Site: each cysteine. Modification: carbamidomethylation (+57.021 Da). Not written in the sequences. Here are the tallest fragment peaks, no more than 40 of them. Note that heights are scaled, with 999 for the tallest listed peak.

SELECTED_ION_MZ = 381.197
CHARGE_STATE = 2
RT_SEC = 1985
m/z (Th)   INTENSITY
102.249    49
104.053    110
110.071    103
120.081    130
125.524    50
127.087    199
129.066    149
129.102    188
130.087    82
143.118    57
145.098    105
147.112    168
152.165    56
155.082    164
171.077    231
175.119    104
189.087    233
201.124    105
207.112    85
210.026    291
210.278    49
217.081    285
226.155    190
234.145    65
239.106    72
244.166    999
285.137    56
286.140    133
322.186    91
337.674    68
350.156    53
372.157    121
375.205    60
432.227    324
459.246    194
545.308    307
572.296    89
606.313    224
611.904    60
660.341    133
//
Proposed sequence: TDIGMPK (confidence 0.99)
PTMs: none
Formula: C32H56N8O11S
Calculated mass: 760.3789 Da
Share of listed intensity explained: 52%
Backbone bonds with an ion: 6 of 6
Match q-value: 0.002
Annotated peaks: {"244.166": "y2", "432.227": "y4", "545.308": "y5", "217.081": "b2", "189.087": "a2", "226.155": "y2-H2O", "129.102": "y1-H2O", "147.112": "y1", "660.341": "y6", "286.140": "internal DIG", "104.053": "immonium M", "130.087": "y1-NH3", "375.205": "y3"}

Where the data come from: Digestion was done with trypsin. Instrument and fragmentation method: Q Exactive, HCD.